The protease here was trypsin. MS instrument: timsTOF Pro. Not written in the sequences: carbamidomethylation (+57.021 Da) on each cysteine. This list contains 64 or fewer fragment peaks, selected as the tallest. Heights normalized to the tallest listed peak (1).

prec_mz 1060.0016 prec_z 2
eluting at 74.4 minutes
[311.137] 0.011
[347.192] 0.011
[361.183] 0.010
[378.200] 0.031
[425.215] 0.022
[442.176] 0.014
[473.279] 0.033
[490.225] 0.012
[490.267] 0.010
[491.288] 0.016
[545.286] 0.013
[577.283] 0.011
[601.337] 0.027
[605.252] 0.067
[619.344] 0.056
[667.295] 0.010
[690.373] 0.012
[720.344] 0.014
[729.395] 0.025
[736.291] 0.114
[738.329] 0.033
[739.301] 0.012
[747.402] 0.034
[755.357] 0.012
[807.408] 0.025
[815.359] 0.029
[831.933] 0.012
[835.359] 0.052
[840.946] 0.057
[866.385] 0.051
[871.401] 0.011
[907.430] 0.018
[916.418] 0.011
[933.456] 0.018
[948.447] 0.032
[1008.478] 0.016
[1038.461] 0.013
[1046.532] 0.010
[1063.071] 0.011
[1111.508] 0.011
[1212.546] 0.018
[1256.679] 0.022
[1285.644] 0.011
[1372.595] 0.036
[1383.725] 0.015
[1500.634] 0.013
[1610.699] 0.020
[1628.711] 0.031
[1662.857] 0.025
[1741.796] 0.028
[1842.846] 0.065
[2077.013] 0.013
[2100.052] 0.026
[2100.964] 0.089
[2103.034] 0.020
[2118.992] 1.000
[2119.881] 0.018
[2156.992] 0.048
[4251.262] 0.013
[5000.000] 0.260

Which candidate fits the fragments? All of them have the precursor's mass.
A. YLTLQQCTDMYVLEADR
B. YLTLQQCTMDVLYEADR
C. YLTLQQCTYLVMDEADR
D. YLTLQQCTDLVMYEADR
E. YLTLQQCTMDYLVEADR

C.

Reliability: 99%
Fragment matches:
m/z 361.183: y3
m/z 490.225: y4
m/z 605.252: y5
m/z 736.291: y6
m/z 835.359: y7
m/z 948.447: y8
m/z 1111.508: y9
m/z 1212.546: y10
m/z 1372.595: y11
m/z 1500.634: y12
m/z 1628.711: y13
m/z 1741.796: y14
m/z 871.401: y14 2+
m/z 1842.846: y15
m/z 378.200: b3
m/z 491.288: b4
m/z 619.344: b5
m/z 747.402: b6
m/z 907.430: b7
m/z 1008.478: b8
m/z 1383.725: b11
m/z 1610.699: y13-H2O
m/z 473.279: b4-H2O
m/z 601.337: b5-H2O
m/z 729.395: b6-H2O
m/z 2118.992: prec